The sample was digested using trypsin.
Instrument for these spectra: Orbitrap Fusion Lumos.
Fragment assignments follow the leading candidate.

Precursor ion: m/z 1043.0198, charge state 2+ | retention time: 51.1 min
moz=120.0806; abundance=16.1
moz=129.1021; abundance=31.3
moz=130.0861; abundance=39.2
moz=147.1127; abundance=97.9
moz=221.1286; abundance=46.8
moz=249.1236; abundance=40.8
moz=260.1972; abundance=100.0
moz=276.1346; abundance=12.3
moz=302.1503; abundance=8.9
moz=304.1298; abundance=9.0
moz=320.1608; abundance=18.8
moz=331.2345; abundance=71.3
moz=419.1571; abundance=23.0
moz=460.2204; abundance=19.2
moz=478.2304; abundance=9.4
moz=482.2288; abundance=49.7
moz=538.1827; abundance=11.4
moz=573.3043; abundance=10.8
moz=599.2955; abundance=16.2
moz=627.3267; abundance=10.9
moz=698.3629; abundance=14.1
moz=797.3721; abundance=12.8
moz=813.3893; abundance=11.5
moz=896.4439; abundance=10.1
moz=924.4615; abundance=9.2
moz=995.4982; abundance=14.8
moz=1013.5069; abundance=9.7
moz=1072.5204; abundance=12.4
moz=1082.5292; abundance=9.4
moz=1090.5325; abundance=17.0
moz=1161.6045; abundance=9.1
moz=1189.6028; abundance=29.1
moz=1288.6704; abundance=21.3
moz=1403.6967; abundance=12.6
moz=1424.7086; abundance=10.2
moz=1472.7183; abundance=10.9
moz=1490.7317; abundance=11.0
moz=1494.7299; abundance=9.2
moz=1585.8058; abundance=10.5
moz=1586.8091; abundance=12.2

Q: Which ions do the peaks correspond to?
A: 147.1127 is y1; 260.1972 is y2; 331.2345 is y3; 482.2288 is y4; 797.3721 is y7; 896.4439 is y8; 1494.7299 is y14; 249.1236 is b2; 320.1608 is b3; 478.2304 is b5; 1090.5325 is b11; 1189.6028 is b12; 1288.6704 is b13; 1403.6967 is b14; 1490.7317 is b15; 129.1021 is y1-18; 130.0861 is y1-17; 302.1503 is b3-18; 460.2204 is b5-18; 573.3043 is b6-18; 1072.5204 is b11-18; 1472.7183 is b15-18; 1585.8058 is b16-18; 221.1286 is a2; 1161.6045 is a12; 276.1346 is internal AGF; 120.0806 is immonium F; 1586.8091 is b16-18 M+1

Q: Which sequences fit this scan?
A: {"TFATGIAGFSHVVDSIC[Trioxidation]AIK": 0.90}

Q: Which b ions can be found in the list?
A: b2, b3, b5, b11, b12, b13, b14 and b15.

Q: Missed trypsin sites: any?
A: None present.